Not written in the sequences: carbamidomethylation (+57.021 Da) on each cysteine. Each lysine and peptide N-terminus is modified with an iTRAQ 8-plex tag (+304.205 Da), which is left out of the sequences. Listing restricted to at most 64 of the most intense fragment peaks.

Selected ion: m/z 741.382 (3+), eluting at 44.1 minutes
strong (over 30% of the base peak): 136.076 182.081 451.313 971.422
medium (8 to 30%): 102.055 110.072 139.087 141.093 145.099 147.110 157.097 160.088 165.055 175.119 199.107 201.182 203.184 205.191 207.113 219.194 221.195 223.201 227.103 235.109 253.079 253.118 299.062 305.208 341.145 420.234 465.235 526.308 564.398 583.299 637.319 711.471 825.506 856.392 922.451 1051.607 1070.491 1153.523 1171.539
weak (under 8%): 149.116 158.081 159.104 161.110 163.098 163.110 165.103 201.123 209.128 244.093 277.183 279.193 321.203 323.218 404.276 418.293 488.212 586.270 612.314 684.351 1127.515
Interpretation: DYTGDDVTPENFLK, probability 99%
Calculated mass: 2221.1364 Da; Backbone bonds with an ion: 11 of 13; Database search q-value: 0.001; Order taken from the database: G4-D5, P9-E10
Fragment matches: 102.06 [imm E], 136.08 [imm Y], 341.15 [int. PEN], 420.23 [b1], 451.31 [y1], 488.21 [int. PENF], 526.31 [y6^2], 564.40 [y2], 583.30 [b2], 684.35 [b3], 711.47 [y3], 825.51 [y4], 856.39 [b5], 971.42 [b6], 1051.61 [y6], 1070.49 [b7], 1153.52 [b8-H2O], 1171.54 [b8]

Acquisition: Sample species: Penaeus vannamei. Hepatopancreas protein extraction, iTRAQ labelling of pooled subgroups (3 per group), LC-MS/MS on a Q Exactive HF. Conditions of this sample: material: hepatopancreas; treatment: white spot syndrome virus infection; time: 12 h post infection. Digest: trypsin. Data acquired on Q Exactive HF.